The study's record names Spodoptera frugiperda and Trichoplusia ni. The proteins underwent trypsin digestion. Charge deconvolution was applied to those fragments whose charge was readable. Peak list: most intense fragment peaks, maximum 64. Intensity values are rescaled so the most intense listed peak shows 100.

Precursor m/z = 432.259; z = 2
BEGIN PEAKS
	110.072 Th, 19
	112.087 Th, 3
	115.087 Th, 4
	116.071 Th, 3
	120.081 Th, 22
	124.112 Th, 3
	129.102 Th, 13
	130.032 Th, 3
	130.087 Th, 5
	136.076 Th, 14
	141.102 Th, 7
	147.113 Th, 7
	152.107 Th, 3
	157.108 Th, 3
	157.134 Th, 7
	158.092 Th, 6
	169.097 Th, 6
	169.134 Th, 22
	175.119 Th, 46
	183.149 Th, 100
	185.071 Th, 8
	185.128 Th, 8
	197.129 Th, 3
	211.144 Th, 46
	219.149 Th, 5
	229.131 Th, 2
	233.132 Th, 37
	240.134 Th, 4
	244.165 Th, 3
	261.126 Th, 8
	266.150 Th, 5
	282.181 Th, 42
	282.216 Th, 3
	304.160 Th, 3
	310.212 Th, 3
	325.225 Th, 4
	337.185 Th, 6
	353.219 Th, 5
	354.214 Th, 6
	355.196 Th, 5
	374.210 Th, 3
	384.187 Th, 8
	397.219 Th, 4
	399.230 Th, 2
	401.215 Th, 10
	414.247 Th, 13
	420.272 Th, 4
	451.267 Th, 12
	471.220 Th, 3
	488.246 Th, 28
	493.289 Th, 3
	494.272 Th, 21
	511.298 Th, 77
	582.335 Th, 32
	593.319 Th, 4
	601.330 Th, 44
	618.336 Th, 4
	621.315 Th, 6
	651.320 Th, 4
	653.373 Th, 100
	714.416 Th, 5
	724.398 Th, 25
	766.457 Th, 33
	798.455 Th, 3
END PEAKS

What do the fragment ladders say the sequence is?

The 2+ precursor at m/z 432.259 corresponds to a neutral mass of 862.503 Da.

y ions, from the C-terminus, starting at water plus a proton (19.018):
y1 175.119: +156.101 = R
y? 414.247: +239.128 = an open gap
y? 511.298: +97.051 = P
y? 582.335: +71.037 = A
y? 653.373: +71.038 = A
y? 766.457: +113.084 = L/I
Delta (MH+ - last y): 97.05 = P

b ladder, read from the N-terminal end, beginning with a proton (1.007):
b2 211.144: +210.137 = perhaps L/I + P (order unknown)
b3 282.181: +71.037 = A
b4 353.219: +71.038 = A

So far the sequence reads PLAAP[239.128]R, with masses in place of the unread parts. L stands for leucine or isoleucine, which have the same mass.

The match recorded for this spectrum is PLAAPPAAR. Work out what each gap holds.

PAA weighs 239.127, for the gap of 239.128.
Whole peptide: calculated 862.502 Da, measured 862.503.

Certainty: very high, 99%
Assigned peaks: 183.15 [a2] | 653.37 [y7] | 511.30 [y5] | 211.14 [b2] | 175.12 [y1] | 282.18 [b3] | 766.46 [y8] | 582.34 [y6] | 494.27 [y5-NH3] | 414.25 [y4] | 185.13 [int LA] | 141.10 [int AP-CO] | 157.13 [int LA-CO] | 337.19 [int AAPP] | 158.09 [y1-NH3] | 169.10 [int AP] | 353.22 [b4] | 266.15 [int APP] | 397.22 [y4-NH3] | 325.23 [a4] | 240.13 [int AAP] | 112.09 [immonium R-NH3] | 157.11 [y1-H2O] | 229.13 [y2-NH3]